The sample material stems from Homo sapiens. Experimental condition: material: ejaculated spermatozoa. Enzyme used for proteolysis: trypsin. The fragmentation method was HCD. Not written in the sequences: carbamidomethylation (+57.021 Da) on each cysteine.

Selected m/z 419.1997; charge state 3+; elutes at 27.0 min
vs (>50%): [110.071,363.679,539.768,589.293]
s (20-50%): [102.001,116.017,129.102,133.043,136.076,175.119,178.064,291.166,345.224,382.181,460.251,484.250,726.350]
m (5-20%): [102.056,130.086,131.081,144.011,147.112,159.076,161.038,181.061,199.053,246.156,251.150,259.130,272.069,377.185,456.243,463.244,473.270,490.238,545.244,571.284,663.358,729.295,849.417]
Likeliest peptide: CQGALHEDVAR
Match confidence: high, 99%
Elemental formula: C50H82N18O18S
Calculated monoisotopic mass: 1254.5775 Da
Precursor mass error: -0.2 ppm
Bond coverage: 7 of 10
Protein match: Testis-specific serine/threonine-protein kinase 2 (TSSK2, Q96PF2)
Location: 104-114
Taxon: Homo sapiens
Neutral mass: 1254.577 Da
Order taken from the database: C1-Q2, G3-L5
Ions assigned:
ion	m/z
y1 +R	175.119
y2 +A	246.156
y3 +V	345.224
y4 +D	460.251
y5 +E	589.293
y6 +H	726.350
y6^2	363.679
y9^2 +GAL	484.250
y5-H2O	571.284
y10-NH3^2	539.768
b2-NH3	272.069
a1	133.043
LH internal	251.150
immonium E	102.056
immonium H	110.071